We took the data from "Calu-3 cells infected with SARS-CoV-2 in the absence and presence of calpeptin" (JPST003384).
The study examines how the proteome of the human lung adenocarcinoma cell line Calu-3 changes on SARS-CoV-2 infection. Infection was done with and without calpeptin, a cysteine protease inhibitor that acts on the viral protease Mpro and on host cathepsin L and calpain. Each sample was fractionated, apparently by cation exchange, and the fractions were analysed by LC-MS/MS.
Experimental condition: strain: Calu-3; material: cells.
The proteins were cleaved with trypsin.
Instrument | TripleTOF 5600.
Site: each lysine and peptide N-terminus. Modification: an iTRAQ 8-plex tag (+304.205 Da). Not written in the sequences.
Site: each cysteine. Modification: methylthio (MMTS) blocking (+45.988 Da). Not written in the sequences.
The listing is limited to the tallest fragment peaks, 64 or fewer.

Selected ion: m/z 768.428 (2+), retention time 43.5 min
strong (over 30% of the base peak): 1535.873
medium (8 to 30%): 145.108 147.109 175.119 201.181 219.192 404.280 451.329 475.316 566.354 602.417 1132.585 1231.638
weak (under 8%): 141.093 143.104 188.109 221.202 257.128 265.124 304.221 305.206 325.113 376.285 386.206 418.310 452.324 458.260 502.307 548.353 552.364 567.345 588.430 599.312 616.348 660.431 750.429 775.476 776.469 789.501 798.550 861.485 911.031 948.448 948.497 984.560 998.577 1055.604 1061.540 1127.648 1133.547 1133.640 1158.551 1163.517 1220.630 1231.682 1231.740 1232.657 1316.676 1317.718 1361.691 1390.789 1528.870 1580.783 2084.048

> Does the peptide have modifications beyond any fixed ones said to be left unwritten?
No modifications to list.

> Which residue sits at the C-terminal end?
Arginine (R).

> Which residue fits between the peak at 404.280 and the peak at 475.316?
The residue mass of alanine (A) is 71.037, which matches the gap of 71.036.

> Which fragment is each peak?
y1	175.12
a1	376.29
y3-NH3	386.21
b1	404.28
b2	475.32
y4	502.31
y5-NH3	599.31
y5	616.35
y8	948.45
y9	1061.54
y10	1132.59
b8	1133.64

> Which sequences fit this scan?
VALSNMNVIDR
ID confidence: 99%